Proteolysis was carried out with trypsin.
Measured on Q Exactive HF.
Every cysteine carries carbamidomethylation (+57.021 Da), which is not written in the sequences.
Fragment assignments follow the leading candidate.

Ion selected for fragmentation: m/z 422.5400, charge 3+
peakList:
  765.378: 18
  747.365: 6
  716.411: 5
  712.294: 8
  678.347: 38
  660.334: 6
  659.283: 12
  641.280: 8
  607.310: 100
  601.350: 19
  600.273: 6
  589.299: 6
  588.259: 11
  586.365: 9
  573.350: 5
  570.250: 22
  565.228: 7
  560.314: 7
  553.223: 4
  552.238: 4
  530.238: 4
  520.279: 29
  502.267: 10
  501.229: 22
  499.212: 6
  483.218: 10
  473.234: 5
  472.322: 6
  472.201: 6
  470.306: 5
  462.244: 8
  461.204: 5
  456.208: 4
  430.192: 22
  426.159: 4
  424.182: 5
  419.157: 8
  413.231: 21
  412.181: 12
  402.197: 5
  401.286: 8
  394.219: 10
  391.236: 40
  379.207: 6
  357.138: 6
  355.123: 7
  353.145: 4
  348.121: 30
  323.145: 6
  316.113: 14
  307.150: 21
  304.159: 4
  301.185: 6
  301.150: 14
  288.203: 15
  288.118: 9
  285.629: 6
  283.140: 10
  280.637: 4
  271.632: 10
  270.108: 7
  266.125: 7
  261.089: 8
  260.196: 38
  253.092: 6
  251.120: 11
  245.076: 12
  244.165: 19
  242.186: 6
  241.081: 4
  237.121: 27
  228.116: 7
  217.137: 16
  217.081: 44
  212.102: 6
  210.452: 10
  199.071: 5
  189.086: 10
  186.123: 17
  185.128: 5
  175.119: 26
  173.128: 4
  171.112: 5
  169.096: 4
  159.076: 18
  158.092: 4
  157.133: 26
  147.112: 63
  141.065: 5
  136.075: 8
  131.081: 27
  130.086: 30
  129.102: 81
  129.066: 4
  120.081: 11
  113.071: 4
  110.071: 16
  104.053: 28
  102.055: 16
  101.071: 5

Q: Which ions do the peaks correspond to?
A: y5 (607.310) | y1-H2O (129.102) | y1 (147.112) | internal-SE (217.081) | y3 (391.236) | y2 (260.196) | y6 (678.347) | internal-SEM (348.121) | y1-NH3 (130.086) | y4 (520.279) | immonium M (104.053) | internal-AS-CO (131.081) | b6-H2O (570.250) | b5 (501.229) | b4 (430.192) | internal-AS (159.076) | y7 (765.378) | b2 (186.123) | immonium E (102.055) | internal-DEA (316.113) | b3 (301.150) | internal-DE (245.076) | b4-H2O (412.181) | b5++ (251.120) | b6 (588.259) | y4-H2O (502.267) | internal-SE-CO (189.086) | b3-H2O (283.140) | b5-H2O (483.218) | internal-EAS (288.118) | internal-EM (261.089) | internal-ASEM (419.157) | internal-EAS-H2O (270.108) | y7-H2O (747.365) | b6-H2O++ (285.629) | y6-H2O (660.334) | y5-H2O (589.299) | y2-H2O (242.186) | a4 (402.197) | internal-AS-H2O (141.065) | internal-SEML (461.204) | internal-SE-H2O (199.071) | a5 (473.234) | y5++ (304.159) | b2-NH3 (169.096)

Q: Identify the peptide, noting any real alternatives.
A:
1. GKDEASASEMLK (confident)

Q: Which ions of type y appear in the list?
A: y1, y2, y3, y4, y5, y6 and y7.

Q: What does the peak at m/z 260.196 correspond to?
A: m/z 260.196 is due to y2, that is, the last 2 residues (LK), charge 1+.

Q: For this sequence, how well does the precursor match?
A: Theory gives m/z 422.5396; the error is then +1.0 ppm.

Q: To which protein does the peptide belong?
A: Spectrin beta chain (LOC116290061, A0A6P8HCV3, Actinia tenebrosa), residues 1666 to 1677.